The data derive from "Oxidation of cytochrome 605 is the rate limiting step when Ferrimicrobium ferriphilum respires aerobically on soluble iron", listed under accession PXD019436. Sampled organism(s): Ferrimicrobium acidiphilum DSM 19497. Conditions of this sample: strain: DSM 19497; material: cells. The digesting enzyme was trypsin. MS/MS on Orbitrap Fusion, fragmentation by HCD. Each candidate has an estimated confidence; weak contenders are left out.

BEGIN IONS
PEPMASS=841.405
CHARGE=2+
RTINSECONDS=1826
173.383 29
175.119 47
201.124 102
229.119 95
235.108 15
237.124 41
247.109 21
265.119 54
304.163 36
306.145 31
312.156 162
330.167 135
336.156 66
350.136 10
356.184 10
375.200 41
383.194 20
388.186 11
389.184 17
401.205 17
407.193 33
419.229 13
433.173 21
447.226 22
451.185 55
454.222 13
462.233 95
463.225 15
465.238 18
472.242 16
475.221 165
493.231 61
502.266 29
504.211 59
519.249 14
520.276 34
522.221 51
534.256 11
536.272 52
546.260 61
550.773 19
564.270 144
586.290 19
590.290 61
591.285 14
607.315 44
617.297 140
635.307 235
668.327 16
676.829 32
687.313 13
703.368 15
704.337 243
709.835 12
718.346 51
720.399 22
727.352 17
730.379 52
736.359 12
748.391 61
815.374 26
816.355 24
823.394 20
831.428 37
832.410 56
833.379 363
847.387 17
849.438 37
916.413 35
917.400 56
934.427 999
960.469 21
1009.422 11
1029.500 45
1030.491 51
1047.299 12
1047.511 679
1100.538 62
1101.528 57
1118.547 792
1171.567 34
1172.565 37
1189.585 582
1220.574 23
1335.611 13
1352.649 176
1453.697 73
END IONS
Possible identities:
#1 DITYAALTENQSAER | 99%
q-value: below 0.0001
Source protein: Acetate--CoA ligase (acsA2, A0A0D8FRT3)
Residues: 235-249
Protein's organism: Ferrimicrobium acidiphilum
Precursor neutral mass: 1680.795 Da
Stretches of unproven order: D1-I2
Peaks accounted for:
y8: 934.427
y10: 1118.547
y9: 1047.511
y11: 1189.585
y7: 833.379
y6: 704.337
b6: 635.307
y12: 1352.649
b4-H2O: 475.221
b3-H2O: 312.156
b5: 564.270
b6-H2O: 617.297
b3: 330.167
a2: 201.124
b2: 229.119
y4: 462.233
y13: 1453.697
internal-TYA: 336.156
y10-H2O: 1100.538
b5-H2O: 546.260
b4: 493.231
y5: 590.290
b7: 748.391
y10-NH3: 1101.528
y8-NH3: 917.400
prec-H2O^2+: 832.410
internal-TY: 265.119
b7-H2O: 730.379
a5: 536.272
y13-H2O^2+: 718.346
y9-NH3: 1030.491
y1: 175.119
y9-H2O: 1029.500
a6: 607.315
internal-TY-CO: 237.124
y3: 375.200
b8: 849.438
y11-NH3: 1172.565
b8-H2O: 831.428
y2: 304.163
y8-H2O: 916.413
y11-H2O: 1171.567
internal-TYAA: 407.193
y12^2+: 676.829
internal-YAA: 306.145
y7-H2O: 815.374
y7-NH3: 816.355
b11: 1220.574
a7: 720.399
b9-H2O: 960.469
internal-TY-H2O: 247.109
y10-H2O^2+: 550.773
y11-H2O^2+: 586.290
a4: 465.238
y13^2+: 727.352
internal-YA: 235.108
internal-YAAL: 419.229
y12-NH3: 1335.611
y6-NH3: 687.313